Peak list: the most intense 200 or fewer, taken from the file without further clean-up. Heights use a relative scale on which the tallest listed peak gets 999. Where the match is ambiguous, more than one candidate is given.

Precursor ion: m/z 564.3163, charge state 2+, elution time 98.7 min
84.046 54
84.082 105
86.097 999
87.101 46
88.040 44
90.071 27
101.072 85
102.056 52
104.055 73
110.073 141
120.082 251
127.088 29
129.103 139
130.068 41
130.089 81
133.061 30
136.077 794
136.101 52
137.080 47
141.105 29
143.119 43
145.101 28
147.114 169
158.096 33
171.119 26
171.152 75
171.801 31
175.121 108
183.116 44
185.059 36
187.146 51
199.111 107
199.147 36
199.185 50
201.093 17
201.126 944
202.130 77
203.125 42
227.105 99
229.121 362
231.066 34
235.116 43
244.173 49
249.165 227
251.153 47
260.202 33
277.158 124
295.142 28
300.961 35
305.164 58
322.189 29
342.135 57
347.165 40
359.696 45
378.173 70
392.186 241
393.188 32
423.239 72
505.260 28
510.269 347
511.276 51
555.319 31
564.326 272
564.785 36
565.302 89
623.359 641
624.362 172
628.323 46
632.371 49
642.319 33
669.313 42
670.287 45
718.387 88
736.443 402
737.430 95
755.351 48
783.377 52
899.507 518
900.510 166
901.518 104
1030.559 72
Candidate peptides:
- DIYLLSTFR | 0.99
Calculated mass: 1126.6023 Da; Bond coverage: 7 of 8; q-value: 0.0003; Protein: Thrombospondin-3 (THBS3, P49746); Residues: 55-63; Neutral mass: 1126.618 Da; Termini: one end was not made by the enzyme; Stretches of unproven order: D1-I2
Annotated peaks: imm L/I = 86.097, a2+ = 201.126, imm Y = 136.077, y5+ = 623.359, y7+ = 899.507, y6+ = 736.443, b2+ = 229.121, y4+ = 510.269, imm F = 120.082, b3+ = 392.186, int IY-CO = 249.165, y5+ M+1 = 624.362, y7+ M+1 = 900.510, int IY = 277.158, y1+ = 175.121, y7+ M+2 = 901.518, a2+ M+1 = 202.130, y3+ = 423.239, y2-NH3+ = 305.164, y4+ M+1 = 511.276, imm Y M+1 = 137.080, imm L/I M+1 = 87.101, a1+ = 88.040, y1-NH3+ = 158.096, b3+ M+1 = 393.188, y2+ = 322.189

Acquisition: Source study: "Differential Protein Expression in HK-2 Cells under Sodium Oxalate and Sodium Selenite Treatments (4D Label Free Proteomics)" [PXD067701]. The sample derives from Homo sapiens. Sample details: strain: HK-2; material: cells. The enzyme used for digestion was trypsin. Precursors were fragmented using HCD; instrument: Q Exactive.